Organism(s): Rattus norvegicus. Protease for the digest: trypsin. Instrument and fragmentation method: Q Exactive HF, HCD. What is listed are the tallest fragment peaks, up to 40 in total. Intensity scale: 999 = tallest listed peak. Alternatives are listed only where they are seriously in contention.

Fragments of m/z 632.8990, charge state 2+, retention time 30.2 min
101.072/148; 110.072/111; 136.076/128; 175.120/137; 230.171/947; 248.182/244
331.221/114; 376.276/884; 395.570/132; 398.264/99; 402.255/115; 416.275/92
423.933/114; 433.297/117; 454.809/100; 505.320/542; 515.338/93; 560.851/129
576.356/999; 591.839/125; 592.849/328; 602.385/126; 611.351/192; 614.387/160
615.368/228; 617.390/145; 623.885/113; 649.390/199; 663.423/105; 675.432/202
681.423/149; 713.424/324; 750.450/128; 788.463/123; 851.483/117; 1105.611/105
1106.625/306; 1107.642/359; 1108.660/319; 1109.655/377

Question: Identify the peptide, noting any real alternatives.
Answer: (tmt)-TALSSSLK(tmt) - 0.98

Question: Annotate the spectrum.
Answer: 230.171 [whole tag], 376.276 [y1], 750.450 [y5], 402.255 [b2], 331.221 [b1], 623.885 [precursor-H2O^2+], 663.423 [y4], 515.338 [b3]

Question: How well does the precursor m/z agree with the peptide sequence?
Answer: Computed m/z 632.8975, giving +2.4 ppm error.

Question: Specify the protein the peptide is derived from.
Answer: Lipoyl amidotransferase LIPT1, mitochondrial (Lipt1, A0A8I5ZRJ8), residues 222 to 229.

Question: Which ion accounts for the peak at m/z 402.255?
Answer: m/z 402.255: b2, the first 2 residues (TA), charge 1+.